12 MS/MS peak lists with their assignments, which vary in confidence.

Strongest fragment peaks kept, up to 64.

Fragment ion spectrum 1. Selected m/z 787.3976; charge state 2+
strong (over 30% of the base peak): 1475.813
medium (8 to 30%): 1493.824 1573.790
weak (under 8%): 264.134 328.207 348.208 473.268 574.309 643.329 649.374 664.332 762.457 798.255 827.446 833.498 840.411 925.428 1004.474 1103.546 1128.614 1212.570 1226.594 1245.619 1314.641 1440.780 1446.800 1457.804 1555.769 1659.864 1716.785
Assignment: GQR(+6.02)PES(+79.97)ALPVAGSGR(+6.02)
Confidence in the match: 90%
Monoisotopic mass: 1572.7812 Da; Cleavages seen: 5 of 14; Protein's organism: Homo sapiens; Residues whose order the peaks leave open: G1-R3, P4-E5, P9-R15
Peak identities: 348.208: b3+ | 574.309: b5+ | 643.329: b6-H3PO4+ | 649.374: y7+ | 762.457: y8+ | 827.446: b8-H3PO4+ | 833.498: y9+ | 925.428: b8+ | 1004.474: b9-H2O+ | 1103.546: b10-H2O+ | 1128.614: y12-H3PO4+ | 1226.594: y12+ | 1573.790: precursor+

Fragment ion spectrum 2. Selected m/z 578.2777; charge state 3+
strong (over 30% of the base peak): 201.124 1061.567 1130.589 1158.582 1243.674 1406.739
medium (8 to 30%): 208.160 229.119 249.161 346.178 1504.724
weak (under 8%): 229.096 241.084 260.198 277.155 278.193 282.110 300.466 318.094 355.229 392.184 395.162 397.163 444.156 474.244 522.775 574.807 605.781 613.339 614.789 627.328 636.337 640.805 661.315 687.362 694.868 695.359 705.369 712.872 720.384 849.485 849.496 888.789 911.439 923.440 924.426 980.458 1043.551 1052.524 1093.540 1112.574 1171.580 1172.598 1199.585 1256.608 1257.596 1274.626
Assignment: DIYLS(+79.97)PDR(+6.02)TGSSFGK(+4.03)
Confidence in the match: 99%
Monoisotopic mass: 1731.8114 Da; Cleavages seen: 8 of 14; Protein's organism: Homo sapiens; Residues whose order the peaks leave open: D1-I2, P6-D7, T9-S12, G14-K15
Peak identities: 201.124: a2+ | 208.160: y2+ | 229.119: b2+ | 249.161: int IY-CO | 277.155: int IY | 355.229: y3+ | 392.184: b3+ | 444.156: int YLS(+79.97) | 474.244: y9-NH3++ | 522.775: y10-NH3++ | 605.781: y11-H2O++ | 614.789: y11++ | 687.362: y7+ | 849.485: y8+ | 1043.551: y10-H2O+ | 1061.567: y10+ | 1130.589: y11-H3PO4+ | 1243.674: y12-H3PO4+ | 1406.739: y13-H3PO4+ | 1504.724: y13+

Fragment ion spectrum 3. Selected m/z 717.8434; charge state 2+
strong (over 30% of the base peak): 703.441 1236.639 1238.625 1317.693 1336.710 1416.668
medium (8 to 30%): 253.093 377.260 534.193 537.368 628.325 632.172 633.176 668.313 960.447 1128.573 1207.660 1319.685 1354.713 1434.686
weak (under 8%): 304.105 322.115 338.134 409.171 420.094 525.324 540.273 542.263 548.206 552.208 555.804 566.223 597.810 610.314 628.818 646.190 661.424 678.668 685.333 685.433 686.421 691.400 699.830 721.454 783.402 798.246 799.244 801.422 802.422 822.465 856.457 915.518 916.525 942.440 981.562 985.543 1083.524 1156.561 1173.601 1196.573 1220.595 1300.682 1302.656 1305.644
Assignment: EPEAASSR(+6.02)GS(+79.97)PVR(+6.02)
Confidence in the match: 75%
Could also be: EPEAASS(+79.97)R(+6.02)GSPVR(+6.02) (prob. 10%); EPEAAS(+79.97)SR(+6.02)GSPVR(+6.02) (prob. 10%)
Positional isomers that this scan does not fully resolve.
Protein's organism: Homo sapiens
Peak identities (top candidate): 338.134: b3-H2O+ | 377.260: y3+ | 409.171: b4-H2O+ | 540.273: y10++ | 555.804: y11-H3PO4++ | 960.447: b10-H3PO4+ | 981.562: y10-H3PO4+ | 1156.561: b12-H3PO4+ | 1207.660: y12-H3PO4+ | 1305.644: y12+ | 1434.686: precursor+

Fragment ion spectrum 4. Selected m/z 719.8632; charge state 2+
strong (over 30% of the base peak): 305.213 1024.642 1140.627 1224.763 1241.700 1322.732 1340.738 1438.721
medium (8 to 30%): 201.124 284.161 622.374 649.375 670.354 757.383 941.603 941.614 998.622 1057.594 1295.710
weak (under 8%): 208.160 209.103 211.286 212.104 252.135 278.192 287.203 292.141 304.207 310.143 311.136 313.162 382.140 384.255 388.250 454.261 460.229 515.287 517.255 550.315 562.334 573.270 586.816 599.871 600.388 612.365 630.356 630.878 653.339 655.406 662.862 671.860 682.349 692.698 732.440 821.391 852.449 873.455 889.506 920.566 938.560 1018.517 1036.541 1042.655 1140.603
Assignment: TVT(+79.97)PAK(+4.03)AVTT(+79.97)PGK(+4.03)
Confidence in the match: 80%
Could also be: TVT(+79.97)PAK(+4.03)AVT(+79.97)TPGK(+4.03) (prob. 10%); T(+79.97)VTPAK(+4.03)AVTT(+79.97)PGK(+4.03) (prob. 5%)
Positional isomers that this scan does not fully resolve.
Protein's organism: Homo sapiens
Peak identities (top candidate): 201.124: b2+ | 208.160: y2+ | 284.161: b3-H3PO4+ | 287.203: y3-H2O+ | 305.213: y3+ | 382.140: b3+ | 388.250: y4-H3PO4+ | 655.406: b7-H3PO4+ | 682.349: b6+ | 757.383: y7+ | 852.449: b8+ | 889.506: y8+ | 1036.541: b10-H3PO4+ | 1057.594: y10+ | 1140.627: y11-H3PO4+ | 1438.721: precursor+

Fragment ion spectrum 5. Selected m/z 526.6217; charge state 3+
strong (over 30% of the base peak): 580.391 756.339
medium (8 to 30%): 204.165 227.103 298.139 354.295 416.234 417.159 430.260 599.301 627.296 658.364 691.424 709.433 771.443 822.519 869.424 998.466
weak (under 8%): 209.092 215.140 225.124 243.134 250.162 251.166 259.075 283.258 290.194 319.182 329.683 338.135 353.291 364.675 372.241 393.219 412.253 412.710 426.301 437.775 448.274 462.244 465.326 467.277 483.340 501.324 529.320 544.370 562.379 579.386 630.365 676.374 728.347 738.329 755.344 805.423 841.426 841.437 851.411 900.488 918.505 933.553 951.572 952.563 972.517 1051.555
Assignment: SR(+6.02)S(+79.97)PLELEPEAK(+4.03)K(+4.03)
Confidence in the match: 98%
Monoisotopic mass: 1576.8409 Da; Cleavages seen: 9 of 12; Protein's organism: Homo sapiens; Residues whose order the peaks leave open: S1-R2, P4-L5
Peak identities: 204.165: int AK(+4.03) | 209.092: int EP-H2O | 215.140: int LE-CO | 225.124: int LE-H2O | 227.103: int EP | 243.134: int LE | 250.162: b2+ | 283.258: y2+ | 298.139: int PEA | 319.182: b3-H3PO4+ | 329.683: b6-H3PO4++ | 354.295: y3+ | 416.234: b4-H3PO4+ | 417.159: b3+ | 430.260: int PEAK(+4.03) | 465.326: y4-H2O+ | 467.277: y8-H2O++ | 483.340: y4+ | 529.320: b5-H3PO4+ | 562.379: y5-H2O+ | 580.391: y5+ | 599.301: a5+ | 627.296: b5+ | 658.364: b6-H3PO4+ | 691.424: y6-H2O+ | 709.433: y6+ | 728.347: a6+ | 738.329: b6-H2O+ | 756.339: b6+ | 771.443: b7-H3PO4+ | 822.519: y7+ | 841.426: a7+ | 851.411: b7-H2O+ | 869.424: b7+ | 900.488: b8-H3PO4+ | 933.553: y8-H2O+ | 998.466: b8+

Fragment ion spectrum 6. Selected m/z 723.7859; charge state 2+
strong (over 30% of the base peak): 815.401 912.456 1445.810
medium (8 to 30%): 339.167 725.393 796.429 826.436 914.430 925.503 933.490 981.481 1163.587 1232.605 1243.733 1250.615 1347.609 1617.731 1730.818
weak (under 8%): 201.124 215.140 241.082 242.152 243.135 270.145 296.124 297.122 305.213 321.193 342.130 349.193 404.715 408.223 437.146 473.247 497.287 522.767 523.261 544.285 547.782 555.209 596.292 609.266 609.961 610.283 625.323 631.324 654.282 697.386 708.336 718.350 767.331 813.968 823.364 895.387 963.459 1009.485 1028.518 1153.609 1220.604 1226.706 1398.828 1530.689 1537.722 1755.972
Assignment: SS(+79.97)LS(+79.97)PPSSAYER(+6.02)
Confidence in the match: 60%
Could also be: S(+79.97)SLS(+79.97)PPSSAYER(+6.02) (prob. 40%)
Positional isomers that this scan does not fully resolve.
Protein's organism: Homo sapiens
Peak identities (top candidate): 270.145: b3-H3PO4+ | 437.146: b4-H3PO4+ | 473.247: y3+ | 544.285: y4+ | 547.782: y10-H3PO4++ | 718.350: y6+ | 815.401: y7+ | 912.456: y8+ | 981.481: y9-H3PO4+

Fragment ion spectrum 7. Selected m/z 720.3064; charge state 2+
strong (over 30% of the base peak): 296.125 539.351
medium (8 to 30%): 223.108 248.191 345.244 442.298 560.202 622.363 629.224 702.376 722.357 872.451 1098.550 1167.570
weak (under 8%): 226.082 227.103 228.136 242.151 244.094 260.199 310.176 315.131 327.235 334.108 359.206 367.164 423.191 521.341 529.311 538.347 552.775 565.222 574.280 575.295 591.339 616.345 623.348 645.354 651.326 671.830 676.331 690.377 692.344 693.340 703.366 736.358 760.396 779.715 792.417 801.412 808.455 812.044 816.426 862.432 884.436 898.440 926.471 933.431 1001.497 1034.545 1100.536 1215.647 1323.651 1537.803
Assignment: SSS(+79.97)PEAM(+15.99)DPPPPK(+4.03)
Confidence in the match: 80%
Could also be: SS(+79.97)SPEAM(+15.99)DPPPPK(+4.03) (prob. 10%); S(+79.97)SSPEAM(+15.99)DPPPPK(+4.03) (prob. 5%)
Positional isomers that this scan does not fully resolve.
Protein's organism: Homo sapiens
Peak identities (top candidate): 227.103: int PE | 244.094: b3-H3PO4+ | 248.191: y2+ | 327.235: y3-H2O+ | 334.108: int AM(+15.99)D | 345.244: y3+ | 442.298: y4+ | 539.351: y5+ | 560.202: int PEAM(+15.99)D | 801.412: y7+ | 808.455: y8-CH4SO+ | 872.451: y8+ | 1001.497: y9+ | 1034.545: y10-CH4SO+ | 1098.550: y10+ | 1167.570: y11-H3PO4+

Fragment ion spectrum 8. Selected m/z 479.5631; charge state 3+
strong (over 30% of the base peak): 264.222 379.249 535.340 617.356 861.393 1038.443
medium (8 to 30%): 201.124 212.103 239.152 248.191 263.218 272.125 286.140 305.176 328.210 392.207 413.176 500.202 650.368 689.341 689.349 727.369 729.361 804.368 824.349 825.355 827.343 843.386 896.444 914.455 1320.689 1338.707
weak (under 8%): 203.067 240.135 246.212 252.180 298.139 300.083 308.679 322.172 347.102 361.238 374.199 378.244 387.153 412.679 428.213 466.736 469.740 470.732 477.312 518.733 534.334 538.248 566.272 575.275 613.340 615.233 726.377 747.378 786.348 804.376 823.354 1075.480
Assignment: GK(+4.03)DSLS(+79.97)DDGVDLK(+4.03)
Confidence in the match: 90%
Could also be: GK(+4.03)DS(+79.97)LSDDGVDLK(+4.03) (prob. 5%)
Positional isomers that this scan does not fully resolve.
Monoisotopic mass: 1435.6683 Da; Cleavages seen: 6 of 12; Protein's organism: Homo sapiens; Residues whose order the peaks leave open: G1-D3, L5-D7, G9-V10, L12-K13
Peak identities (top candidate): 201.124: int SL | 203.067: int DS | 246.212: y2-H2O+ | 264.222: y2+ | 272.125: int DGV | 305.176: b3+ | 361.238: y3-H2O+ | 374.199: b4-H2O+ | 379.249: y3+ | 387.153: int DDGV | 392.207: b4+ | 535.340: y5+ | 538.248: b11-H3PO4++ | 650.368: y6+ | 689.341: b7-H3PO4+ | 747.378: y7-H2O+ | 804.368: b8-H3PO4+ | 861.393: b9-H3PO4+ | 1075.480: b11-H3PO4+

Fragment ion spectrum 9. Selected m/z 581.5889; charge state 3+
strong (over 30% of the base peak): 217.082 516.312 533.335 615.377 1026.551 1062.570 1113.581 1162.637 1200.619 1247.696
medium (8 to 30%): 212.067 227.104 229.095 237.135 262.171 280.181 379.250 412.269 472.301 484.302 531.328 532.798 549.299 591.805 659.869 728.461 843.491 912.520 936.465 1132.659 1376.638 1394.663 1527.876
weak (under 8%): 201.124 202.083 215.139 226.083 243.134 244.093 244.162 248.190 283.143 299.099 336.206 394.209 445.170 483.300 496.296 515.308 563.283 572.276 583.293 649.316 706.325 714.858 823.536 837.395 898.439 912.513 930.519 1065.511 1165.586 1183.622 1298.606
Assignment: SENNSS(+79.97)NSDIVHVEK(+4.03)
Confidence in the match: 50%
Could also be: SENNSSNS(+79.97)DIVHVEK(+4.03) (prob. 30%); SENNS(+79.97)SNSDIVHVEK(+4.03) (prob. 20%)
Positional isomers that this scan does not fully resolve.
Protein's organism: Homo sapiens
Peak identities (top candidate): 217.082: b2+ | 262.171: y2-H2O+ | 280.181: y2+ | 336.206: int VHV | 379.250: y3+ | 445.170: b4+ | 516.312: y4+ | 615.377: y5+ | 714.858: y13-H3PO4++ | 728.461: y6+ | 843.491: y7+ | 912.513: y8-H2O+ | 930.519: y8+ | 1026.551: y9-H2O+ | 1113.581: y10-H3PO4+ | 1200.619: y11-H3PO4+ | 1298.606: y11+

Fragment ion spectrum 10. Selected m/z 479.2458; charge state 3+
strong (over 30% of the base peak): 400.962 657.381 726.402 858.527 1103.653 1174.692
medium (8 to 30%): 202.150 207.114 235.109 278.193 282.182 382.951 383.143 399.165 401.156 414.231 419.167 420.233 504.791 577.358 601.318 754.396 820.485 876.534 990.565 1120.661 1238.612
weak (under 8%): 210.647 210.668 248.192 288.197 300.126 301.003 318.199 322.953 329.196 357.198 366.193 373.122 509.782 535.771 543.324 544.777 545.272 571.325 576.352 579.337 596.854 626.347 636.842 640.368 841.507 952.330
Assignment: YALS(+79.97)GHR(+6.02)SPVTR(+6.02)
Confidence in the match: 55%
Could also be: YALSGHR(+6.02)S(+79.97)PVTR(+6.02) (prob. 10%); other (prob. 35%)
Positional isomers that this scan does not fully resolve.
Peak identities (top candidate): 207.114: a2+ | 235.109: b2+ | 535.771: y9-H2O++ | 544.777: y9++ | 601.318: y10++ | 636.842: y11++ | 990.565: y9-H3PO4+ | 1103.653: y10-H3PO4+ | 1174.692: y11-H3PO4+

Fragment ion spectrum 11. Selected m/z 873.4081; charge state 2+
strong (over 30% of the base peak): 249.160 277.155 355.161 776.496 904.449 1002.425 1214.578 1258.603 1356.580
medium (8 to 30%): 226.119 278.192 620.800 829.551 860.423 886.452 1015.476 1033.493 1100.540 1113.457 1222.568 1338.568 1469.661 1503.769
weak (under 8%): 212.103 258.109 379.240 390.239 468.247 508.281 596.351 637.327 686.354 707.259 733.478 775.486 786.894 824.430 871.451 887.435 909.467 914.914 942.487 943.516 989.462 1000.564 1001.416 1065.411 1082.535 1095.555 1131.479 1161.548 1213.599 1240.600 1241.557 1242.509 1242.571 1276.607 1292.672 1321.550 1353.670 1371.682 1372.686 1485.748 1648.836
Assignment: LYLPQEPTS(+79.97)EETPR(+6.02)
Confidence in the match: 75%
Could also be: LYLPQEPT(+79.97)SEETPR(+6.02) (prob. 25%)
Positional isomers that this scan does not fully resolve.
Protein's organism: Homo sapiens
Peak identities (top candidate): 226.119: int PQ | 249.160: a2+ | 258.109: int QE | 277.155: b2+ | 278.192: y2+ | 355.161: int PQE | 379.240: y3+ | 390.239: b3+ | 468.247: int LPQE | 508.281: y4+ | 637.327: y5+ | 686.354: y12-H3PO4++ | 904.449: y8-H3PO4+ | 942.487: b8+ | 1002.425: y8+ | 1033.493: y9-H3PO4+ | 1113.457: y9-H2O+ | 1161.548: y10-H3PO4+ | 1242.509: y10-NH3+ | 1258.603: y11-H3PO4+ | 1338.568: y11-H2O+ | 1356.580: y11+ | 1371.682: y12-H3PO4+ | 1372.686: y12-H3PO4+ isotope | 1469.661: y12+

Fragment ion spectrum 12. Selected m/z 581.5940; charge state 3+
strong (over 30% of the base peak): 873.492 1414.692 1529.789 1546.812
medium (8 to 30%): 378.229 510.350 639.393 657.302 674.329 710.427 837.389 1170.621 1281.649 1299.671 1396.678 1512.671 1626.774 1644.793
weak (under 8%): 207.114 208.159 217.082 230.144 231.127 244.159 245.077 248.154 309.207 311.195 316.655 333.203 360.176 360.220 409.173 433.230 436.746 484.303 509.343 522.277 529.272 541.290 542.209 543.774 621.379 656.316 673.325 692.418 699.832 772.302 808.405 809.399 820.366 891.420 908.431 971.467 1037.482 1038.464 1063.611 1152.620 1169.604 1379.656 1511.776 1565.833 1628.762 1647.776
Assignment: K(+4.03)DELS(+79.97)DYAEK(+4.03)S(+79.97)TGK(+4.03)
Confidence in the match: 95%
Monoisotopic mass: 1741.7602 Da; Cleavages seen: 5 of 13; Protein's organism: Homo sapiens; Residues whose order the peaks leave open: K1-D2, E3-D6, A8-S11, G13-K14
Peak identities: 208.159: y2+ | 230.144: b2-H2O+ | 231.127: b2-NH3+ | 248.154: b2+ | 309.207: y3+ | 378.229: y4-H3PO4+ | 510.350: y5-H3PO4+ | 639.393: y6-H3PO4+ | 674.329: b6-H3PO4+ | 710.427: y7-H3PO4+ | 772.302: b6+ | 808.405: y7+ | 837.389: b7-H3PO4+ | 873.492: y8-H3PO4+ | 908.431: b8-H3PO4+ | 971.467: y8+ | 1512.671: y13-H3PO4+

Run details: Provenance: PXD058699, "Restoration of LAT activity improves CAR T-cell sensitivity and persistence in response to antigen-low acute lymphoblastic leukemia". The sample derives from Homo sapiens. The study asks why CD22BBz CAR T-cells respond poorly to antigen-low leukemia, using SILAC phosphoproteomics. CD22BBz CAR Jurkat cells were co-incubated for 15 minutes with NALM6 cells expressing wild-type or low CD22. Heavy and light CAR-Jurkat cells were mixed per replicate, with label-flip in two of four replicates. Proteins were proteolysed with trypsin. Instrument of acquisition: Q Exactive HF-X. Processing: isotope clusters collapsed and converted to charge 1; other peaks left as measured.